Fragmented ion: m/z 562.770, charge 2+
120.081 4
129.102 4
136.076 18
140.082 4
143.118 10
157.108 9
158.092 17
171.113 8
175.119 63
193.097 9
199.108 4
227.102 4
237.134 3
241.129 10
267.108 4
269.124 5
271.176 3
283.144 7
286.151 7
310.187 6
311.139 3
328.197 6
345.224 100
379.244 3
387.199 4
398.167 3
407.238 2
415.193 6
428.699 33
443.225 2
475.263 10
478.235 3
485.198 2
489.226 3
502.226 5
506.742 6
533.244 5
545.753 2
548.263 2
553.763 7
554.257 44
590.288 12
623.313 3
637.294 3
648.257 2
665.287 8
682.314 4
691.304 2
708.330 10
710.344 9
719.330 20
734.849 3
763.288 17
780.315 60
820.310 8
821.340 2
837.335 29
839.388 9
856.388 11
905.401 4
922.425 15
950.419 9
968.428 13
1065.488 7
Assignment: REESYDGIR, confident, 99%
Mods: none
Chemical formula: C46H73N15O18
Theoretical neutral mass: 1123.5258 Da
Backbone bonds with an ion: 8 of 8
Taxon: Salpingoeca rosetta
Order taken from the database: none
Fragment annotation:
- immonium Y, 136.076
- int(GI-28), 143.118
- y1-18, 157.108
- y1-17, 158.092
- int(GI), 171.113
- y1, 175.119
- b2-17, 269.124
- y2-17, 271.176
- b2, 286.151
- y3-17, 328.197
- y3, 345.224
- a3, 387.199
- b3-17, 398.167
- b3, 415.193
- y4-17, 443.225
- b4-17, 485.198
- b4, 502.226
- precursor-18^2, 553.763
- precursor-17^2, 554.257
- y5, 623.313
- a5, 637.294
- b5-17, 648.257
- b5, 665.287
- y6, 710.344
- b6-17, 763.288
- b6, 780.315
- b7-17, 820.310
- b7, 837.335
- y7, 839.388
- a8, 922.425
- b8, 950.419
- y8, 968.428

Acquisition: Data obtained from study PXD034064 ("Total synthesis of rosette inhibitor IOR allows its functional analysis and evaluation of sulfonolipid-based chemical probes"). The peptides result from digestion with trypsin.